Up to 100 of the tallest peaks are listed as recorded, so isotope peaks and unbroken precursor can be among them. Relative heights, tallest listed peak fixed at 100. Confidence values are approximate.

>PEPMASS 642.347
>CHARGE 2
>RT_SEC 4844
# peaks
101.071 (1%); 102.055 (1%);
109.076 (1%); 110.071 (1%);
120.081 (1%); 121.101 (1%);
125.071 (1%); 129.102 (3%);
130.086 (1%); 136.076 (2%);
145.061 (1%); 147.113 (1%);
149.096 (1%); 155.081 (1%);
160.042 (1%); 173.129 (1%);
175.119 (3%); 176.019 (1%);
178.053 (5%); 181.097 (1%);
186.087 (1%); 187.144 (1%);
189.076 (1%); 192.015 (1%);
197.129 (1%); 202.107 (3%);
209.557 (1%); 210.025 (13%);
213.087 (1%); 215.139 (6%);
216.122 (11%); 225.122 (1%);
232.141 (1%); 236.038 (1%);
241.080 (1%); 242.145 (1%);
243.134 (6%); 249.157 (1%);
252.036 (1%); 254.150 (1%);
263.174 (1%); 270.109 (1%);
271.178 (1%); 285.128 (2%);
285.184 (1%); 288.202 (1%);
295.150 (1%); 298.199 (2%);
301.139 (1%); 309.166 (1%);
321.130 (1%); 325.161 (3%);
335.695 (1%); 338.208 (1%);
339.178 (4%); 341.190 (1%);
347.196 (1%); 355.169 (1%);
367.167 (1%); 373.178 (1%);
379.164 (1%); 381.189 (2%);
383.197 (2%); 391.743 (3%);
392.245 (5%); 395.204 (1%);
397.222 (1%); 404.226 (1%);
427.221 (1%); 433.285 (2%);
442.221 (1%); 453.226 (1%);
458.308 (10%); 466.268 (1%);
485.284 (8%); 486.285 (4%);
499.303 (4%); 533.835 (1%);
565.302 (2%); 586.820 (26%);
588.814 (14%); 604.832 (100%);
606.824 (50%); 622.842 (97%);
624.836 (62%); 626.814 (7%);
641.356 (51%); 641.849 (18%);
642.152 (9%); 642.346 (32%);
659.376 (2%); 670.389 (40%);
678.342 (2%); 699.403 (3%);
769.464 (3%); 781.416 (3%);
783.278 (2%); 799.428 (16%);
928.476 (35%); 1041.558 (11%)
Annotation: y1 (175.119), y2 (288.202), y4 (458.308), y6 (670.389), y6^2 (335.695), y7 (799.428), y8 (928.476), y9 (1041.558), b2 (243.134), y2-NH3 (271.178), y7-H2O (781.416), b2-H2O (225.122), b3-H2O (338.208), a1 (102.055), a2 (215.139), p^2 (642.346)
Peptide call: ELIEEPDAVIR [0.99]
Modifications: none
Molecular formula: C56H94N14O20
Calculated monoisotopic mass: 1282.6769 Da
Share of listed intensity explained: 23%
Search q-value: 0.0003
Precursor neutral mass: 1282.679 Da
Order taken from the database: E1-L2, P6-D7, A8-V9

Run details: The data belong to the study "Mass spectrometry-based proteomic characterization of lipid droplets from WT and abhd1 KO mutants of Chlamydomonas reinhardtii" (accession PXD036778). In terms of species, the sample is from Chlamydomonas reinhardtii. Recorded for this sample: material: isolated lipid droplets; treatment: nitrogen starvation; genotype: abhd1-1 knockout. Proteins were subjected to digestion with trypsin. The mass spectrometer was Q Exactive HF.